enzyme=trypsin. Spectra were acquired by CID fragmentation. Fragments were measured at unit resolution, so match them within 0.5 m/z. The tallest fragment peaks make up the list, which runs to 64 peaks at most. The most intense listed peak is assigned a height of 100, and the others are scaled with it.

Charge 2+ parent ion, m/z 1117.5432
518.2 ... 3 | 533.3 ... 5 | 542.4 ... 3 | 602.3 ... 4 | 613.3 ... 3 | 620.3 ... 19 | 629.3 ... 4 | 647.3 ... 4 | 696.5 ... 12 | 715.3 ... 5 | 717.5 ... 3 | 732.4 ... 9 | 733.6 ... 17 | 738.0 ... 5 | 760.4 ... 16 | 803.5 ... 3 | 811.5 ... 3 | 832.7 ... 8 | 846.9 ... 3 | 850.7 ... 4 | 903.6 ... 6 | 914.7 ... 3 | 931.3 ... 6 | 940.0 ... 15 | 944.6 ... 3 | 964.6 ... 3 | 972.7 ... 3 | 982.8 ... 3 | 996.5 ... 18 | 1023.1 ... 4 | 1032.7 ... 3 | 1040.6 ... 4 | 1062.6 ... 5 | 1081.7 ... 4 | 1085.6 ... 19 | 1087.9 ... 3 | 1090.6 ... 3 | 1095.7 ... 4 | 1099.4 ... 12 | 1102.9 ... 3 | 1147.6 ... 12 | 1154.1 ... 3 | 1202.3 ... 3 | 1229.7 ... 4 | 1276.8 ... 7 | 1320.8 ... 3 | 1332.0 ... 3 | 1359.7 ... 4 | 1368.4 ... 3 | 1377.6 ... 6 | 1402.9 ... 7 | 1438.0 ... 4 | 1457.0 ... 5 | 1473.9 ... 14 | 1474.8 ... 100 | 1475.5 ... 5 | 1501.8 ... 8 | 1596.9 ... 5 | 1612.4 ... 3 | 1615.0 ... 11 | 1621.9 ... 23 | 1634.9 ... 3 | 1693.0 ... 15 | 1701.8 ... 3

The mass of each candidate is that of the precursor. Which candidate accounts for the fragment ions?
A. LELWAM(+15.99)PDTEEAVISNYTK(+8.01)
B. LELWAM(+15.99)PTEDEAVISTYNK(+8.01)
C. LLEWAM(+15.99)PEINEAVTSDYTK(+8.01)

B, sequence LELWAM(+15.99)PTEDEAVISTYNK(+8.01).

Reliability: almost certain
Annotation:
- 533.3: y4
- 620.3: y5
- 733.6: y6
- 832.7: y7
- 903.6: y8
- 1032.7: y9
- 1147.6: y10
- 1276.8: y11
- 1377.6: y12
- 1474.8: y13
- 738.0: y13^2
- 1621.9: y14
- 811.5: y14^2
- 1693.0: y15
- 940.0: y16^2
- 996.5: y17^2
- 542.4: b4
- 613.3: b5
- 760.4: b6
- 1501.8: b13
- 1615.0: b14
- 1701.8: b15
- 602.3: y5-18
- 1359.7: y12-18
- 1596.9: b14-18
- 732.4: a6
- 1473.9: a13